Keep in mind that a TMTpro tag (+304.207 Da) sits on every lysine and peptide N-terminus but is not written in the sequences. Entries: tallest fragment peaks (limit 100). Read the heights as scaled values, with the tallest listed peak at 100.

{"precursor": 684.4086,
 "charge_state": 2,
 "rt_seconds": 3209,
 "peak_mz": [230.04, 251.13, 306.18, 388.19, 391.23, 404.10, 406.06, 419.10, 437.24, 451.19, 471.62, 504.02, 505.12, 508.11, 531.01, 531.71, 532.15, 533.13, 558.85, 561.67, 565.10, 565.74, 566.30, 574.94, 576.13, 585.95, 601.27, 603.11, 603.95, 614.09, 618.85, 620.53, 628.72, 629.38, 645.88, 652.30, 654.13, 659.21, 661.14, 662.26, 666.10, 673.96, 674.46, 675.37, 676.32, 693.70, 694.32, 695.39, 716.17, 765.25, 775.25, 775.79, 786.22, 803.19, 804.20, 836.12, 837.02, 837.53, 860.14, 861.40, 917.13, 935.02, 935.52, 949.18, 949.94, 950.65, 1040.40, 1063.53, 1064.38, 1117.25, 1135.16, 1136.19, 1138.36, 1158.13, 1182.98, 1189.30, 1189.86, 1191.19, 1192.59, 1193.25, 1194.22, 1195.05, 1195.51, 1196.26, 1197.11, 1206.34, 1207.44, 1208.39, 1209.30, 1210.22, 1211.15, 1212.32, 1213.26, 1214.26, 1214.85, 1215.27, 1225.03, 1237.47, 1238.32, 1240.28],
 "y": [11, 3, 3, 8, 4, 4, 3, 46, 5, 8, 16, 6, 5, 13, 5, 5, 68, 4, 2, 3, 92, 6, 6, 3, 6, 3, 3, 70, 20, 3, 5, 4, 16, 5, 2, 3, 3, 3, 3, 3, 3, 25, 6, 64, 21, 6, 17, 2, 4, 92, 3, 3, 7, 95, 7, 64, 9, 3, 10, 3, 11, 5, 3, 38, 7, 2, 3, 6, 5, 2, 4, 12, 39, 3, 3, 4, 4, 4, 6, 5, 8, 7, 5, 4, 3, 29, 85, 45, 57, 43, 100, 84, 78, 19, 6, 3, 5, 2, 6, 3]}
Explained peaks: [(451.19, "y(1)"), (508.11, "y(2)"), (565.10, "y(3)"), (694.32, "y(4)"), (765.25, "y(5)"), (836.12, "y(6)"), (949.18, "y(7)"), (419.10, "b(1)"), (532.15, "b(2)"), (603.11, "b(3)"), (673.96, "b(4)"), (803.19, "b(5)"), (860.14, "b(6)"), (917.13, "b(7)"), (786.22, "b(5)-17"), (504.02, "a(2)"), (675.37, "parent-18^2+"), (533.13, "b(2) isotope"), (603.95, "b(3) isotope"), (695.39, "y(4) isotope"), (804.20, "b(5) isotope"), (837.02, "y(6) isotope")]
Peptide: NLAAEGGK (0.99)
Mods: only the fixed ones
Formula: C47[13C]14H104N12[15N]4O18
Mass error: -2.9 ppm
Matched intensity: 46%
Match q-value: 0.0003

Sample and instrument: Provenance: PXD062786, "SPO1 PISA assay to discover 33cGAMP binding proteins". The sample was obtained from Bacillus phage SPO1. The study asks which proteins in Bacillus phage SPO1-infected cell lysate bind the bacterial immune signal 3′3′-cGAMP, as part of discovering the anti-CBASS protein Acb4. Lysates were incubated with buffer, 3′3′-cGAMP or 3′3′-cGG, heated across a temperature gradient, and the soluble proteins were compared by TMT-multiplexed proteome integral solubility alteration (PISA) proteomics. The sample: material: phage-infected cell lysate; extract: soluble protein after heat treatment (PISA); multiplexed conditions: buffer control, 3′3′-cGAMP 200 µM, 3′3′-cGG 200 µM; heat gradient 48–58 °C. Cleaved with trypsin. Instrument = Orbitrap Eclipse; fragmentation = CID. MS2 resolution: low (0.5 m/z tolerance).